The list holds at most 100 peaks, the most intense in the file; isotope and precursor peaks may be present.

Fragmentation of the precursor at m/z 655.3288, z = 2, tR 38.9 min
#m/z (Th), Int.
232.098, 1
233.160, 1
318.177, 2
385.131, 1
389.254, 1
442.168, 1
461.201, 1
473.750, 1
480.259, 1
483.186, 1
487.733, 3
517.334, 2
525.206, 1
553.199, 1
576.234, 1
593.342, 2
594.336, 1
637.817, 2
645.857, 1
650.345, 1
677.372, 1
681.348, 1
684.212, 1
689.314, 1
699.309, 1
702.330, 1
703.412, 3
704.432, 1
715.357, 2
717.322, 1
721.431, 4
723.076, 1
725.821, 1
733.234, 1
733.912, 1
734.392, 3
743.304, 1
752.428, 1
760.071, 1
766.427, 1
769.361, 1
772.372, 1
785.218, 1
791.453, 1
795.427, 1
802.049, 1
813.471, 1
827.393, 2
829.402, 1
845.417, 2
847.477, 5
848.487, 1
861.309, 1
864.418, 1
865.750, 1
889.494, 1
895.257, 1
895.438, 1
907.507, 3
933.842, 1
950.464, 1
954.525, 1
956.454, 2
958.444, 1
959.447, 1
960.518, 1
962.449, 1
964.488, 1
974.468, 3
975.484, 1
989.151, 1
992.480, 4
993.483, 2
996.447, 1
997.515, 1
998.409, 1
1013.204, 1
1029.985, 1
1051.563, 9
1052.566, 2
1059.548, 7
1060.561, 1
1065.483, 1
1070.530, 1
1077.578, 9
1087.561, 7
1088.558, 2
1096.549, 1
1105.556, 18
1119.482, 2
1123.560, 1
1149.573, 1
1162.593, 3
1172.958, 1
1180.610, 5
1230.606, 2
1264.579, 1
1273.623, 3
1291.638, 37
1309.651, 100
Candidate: EEGSWKKFIW, near certain, 99%
Mods: none
Formula: C64H88N14O16
Calculated monoisotopic mass: 1308.6503 Da
Error: -5.5 ppm
Bond coverage: 8 of 9
Protein: Sodium/potassium-transporting ATPase subunit beta-1 (ATP1B1, P05026)
Species: Homo sapiens
Order not fixed by the main ion series: G3-S4
Assignments: y(2) at 318.18, b(4)-H2O at 385.13, internal-KFI at 389.25, b(8)-H2O²⁺ at 487.73, y(4) at 593.34, y(4) M+1 at 594.34, a(6) at 689.31, b(6)-H2O at 699.31, b(6) at 717.32, y(5) at 721.43, b(7)-H2O at 827.39, b(7) at 845.42, y(6) at 907.51, a(8) at 964.49, b(8)-H2O at 974.47, b(8)-H2O M+1 at 975.48, b(8) at 992.48, b(8) M+1 at 993.48, y(8) at 1051.56, y(8) M+1 at 1052.57, a(9) at 1077.58, b(9)-H2O at 1087.56, b(9)-H2O M+1 at 1088.56, b(9) at 1105.56, y(9)-H2O at 1162.59, y(9) at 1180.61, parent at 1309.65

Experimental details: The biological material was derived from Homo sapiens. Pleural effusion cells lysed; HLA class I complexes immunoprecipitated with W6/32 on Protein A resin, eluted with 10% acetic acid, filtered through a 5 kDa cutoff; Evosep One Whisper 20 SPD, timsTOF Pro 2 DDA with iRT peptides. Sample conditions: material: pleural effusion cells; clinical group: epithelioid malignant pleural mesothelioma; extract: HLA class I peptides (W6/32 immunoprecipitation). Keep in mind that nobody digested this sample with a protease before measuring it. MS/MS acquired on Bruker Daltonics timsTOF series.